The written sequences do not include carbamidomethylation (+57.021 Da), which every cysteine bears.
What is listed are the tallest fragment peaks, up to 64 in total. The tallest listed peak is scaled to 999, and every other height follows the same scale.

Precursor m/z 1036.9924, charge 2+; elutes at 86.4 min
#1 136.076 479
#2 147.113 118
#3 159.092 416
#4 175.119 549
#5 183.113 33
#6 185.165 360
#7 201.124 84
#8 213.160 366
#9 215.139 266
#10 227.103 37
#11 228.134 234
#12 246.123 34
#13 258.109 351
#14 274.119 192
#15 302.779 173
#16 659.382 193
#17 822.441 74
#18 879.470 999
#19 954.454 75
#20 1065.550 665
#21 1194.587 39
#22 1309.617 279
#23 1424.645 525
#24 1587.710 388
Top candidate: VLSWYDN[Deamidated]EWGYSNALVR
Assignment confidence: confident, 98%
Mods: deamidation on N7; Elemental formula: C96H133N23O29; Precursor error: +3.0 ppm; Intensity explained: 82%; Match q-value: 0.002; Observed mass: 2071.970 Da
Ions assigned:
#1 136.076 479 immonium Y
#2 147.113 118 ?
#3 159.092 416 immonium W
#4 175.119 549 y1
#5 183.113 33 internal LS-H2O
#6 185.165 360 a2
#7 201.124 84 internal LS
#8 213.160 366 b2
#9 215.139 266 ?
#10 227.103 37 ?
#11 228.134 234 ?
#12 246.123 34 internal SW-CO
#13 258.109 351 ?
#14 274.119 192 internal SW
#15 302.779 173 ?
#16 659.382 193 y6
#17 822.441 74 y7
#18 879.470 999 y8
#19 954.454 75 ?
#20 1065.550 665 y9
#21 1194.587 39 y10
#22 1309.617 279 y11
#23 1424.645 525 y12
#24 1587.710 388 y13

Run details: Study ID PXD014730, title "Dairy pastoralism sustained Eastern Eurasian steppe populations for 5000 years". Ancient dental calculus from individuals at archaeological sites in the Eastern Eurasian steppe was analysed by shotgun proteomics to detect dietary milk proteins. The aim was to date the onset of ruminant and horse dairying across about 5000 years. Sample conditions: organism: Homo sapiens (ancient); material: dental calculus; extract: demineralized, SP3 protein extraction. Proteins were digested with trypsin. Run on Q Exactive.